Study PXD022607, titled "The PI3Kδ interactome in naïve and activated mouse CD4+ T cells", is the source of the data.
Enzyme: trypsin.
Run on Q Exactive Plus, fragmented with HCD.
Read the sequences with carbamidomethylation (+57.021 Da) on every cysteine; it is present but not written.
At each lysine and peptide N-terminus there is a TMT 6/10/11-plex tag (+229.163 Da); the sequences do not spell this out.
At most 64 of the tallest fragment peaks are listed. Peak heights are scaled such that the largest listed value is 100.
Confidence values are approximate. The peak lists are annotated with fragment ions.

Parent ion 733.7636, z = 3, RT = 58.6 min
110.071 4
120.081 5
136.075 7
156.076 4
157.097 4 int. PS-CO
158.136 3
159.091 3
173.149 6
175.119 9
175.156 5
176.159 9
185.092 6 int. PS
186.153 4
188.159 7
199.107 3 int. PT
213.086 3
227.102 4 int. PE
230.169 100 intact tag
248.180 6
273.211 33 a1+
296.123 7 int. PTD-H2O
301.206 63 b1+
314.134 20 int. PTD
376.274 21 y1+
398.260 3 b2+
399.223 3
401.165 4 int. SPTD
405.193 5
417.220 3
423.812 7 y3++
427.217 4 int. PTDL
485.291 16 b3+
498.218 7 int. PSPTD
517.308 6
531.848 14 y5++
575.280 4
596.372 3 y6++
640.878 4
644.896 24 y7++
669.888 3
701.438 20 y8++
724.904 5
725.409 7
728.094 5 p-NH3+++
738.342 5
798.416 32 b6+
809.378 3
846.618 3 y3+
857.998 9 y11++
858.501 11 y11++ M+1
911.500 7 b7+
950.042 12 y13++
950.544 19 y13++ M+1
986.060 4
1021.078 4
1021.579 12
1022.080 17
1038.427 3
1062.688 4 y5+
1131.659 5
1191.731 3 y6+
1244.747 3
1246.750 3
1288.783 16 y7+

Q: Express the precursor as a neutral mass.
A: Computed: 2198.269 Da. Method: (m/z − 1.00728) × 3.

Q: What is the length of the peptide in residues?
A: It has 14 residues.

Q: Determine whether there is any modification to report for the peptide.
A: Nope.

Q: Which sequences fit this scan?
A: APSPTDLPESEIKK
Probability correct: 99%

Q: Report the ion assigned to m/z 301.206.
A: m/z 301.206, ion b1+, the first residue (A), charge 1+.

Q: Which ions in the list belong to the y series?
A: y1, y3, y5, y6, y7, y8, y11 and y13.

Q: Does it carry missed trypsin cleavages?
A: Count: 1. Location: after K13.

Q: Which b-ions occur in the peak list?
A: b1, b2, b3, b6 and b7.